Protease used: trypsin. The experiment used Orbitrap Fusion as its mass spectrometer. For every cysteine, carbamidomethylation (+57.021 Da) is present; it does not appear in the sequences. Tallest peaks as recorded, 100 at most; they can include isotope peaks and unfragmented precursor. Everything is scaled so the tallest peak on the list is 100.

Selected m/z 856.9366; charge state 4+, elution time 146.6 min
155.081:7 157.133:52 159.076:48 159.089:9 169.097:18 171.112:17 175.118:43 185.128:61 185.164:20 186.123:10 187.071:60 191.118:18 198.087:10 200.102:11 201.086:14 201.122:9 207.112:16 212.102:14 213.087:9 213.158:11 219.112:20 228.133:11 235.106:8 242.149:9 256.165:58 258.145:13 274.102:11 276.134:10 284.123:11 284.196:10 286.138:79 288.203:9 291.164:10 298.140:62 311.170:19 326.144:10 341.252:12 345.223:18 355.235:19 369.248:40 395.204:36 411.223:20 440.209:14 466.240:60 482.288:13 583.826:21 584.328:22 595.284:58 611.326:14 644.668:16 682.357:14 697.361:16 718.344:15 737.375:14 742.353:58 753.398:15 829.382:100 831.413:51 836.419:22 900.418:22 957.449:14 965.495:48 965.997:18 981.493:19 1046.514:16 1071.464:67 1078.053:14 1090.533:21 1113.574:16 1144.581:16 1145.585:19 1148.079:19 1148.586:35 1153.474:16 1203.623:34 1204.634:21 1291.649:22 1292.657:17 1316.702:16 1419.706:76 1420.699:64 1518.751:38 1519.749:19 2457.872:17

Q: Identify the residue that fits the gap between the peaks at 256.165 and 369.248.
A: The peaks are 113.083 apart, matching leucine or isoleucine (L/I) with residue mass 113.084.

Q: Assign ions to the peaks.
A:
ion	m/z
a2	157.13
y1	175.12
b2	185.13
int. PGG	212.10
int. VGA	228.13
b3	256.17
int. GAF	276.13
int. ALV	284.20
int. GVE	286.14
y2	288.20
int. PAE	298.14
int. PGGV	311.17
int. PNN	326.14
a4	341.25
y3	345.22
b4	369.25
int. PAEL	411.22
y4	482.29
y5	611.33
y6	682.36
y7	753.40
y9	981.49
y19^2	1046.51
y10	1144.58
y10 M+1	1145.59
y11	1291.65
y11 M+1	1292.66
b14-NH3	1316.70
y13	1419.71
y13 M+1	1420.70
y14	1518.75
y14 M+1	1519.75

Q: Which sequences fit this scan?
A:
1) AIALVTPNNPGGVEYPAELVGAFYDLAAEHGLR, 0.90

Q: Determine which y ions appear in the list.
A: y1, y2, y3, y4, y5, y6, y7, y9, y10, y11, y13, y14 and y19.

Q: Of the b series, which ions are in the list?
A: b2, b3 and b4.

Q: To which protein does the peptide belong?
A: aspartate transaminase (SPO2144, Q5LRI4, Ruegeria pomeroyi), residues 166 to 198.

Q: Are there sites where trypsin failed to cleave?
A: Missed cleavages: none.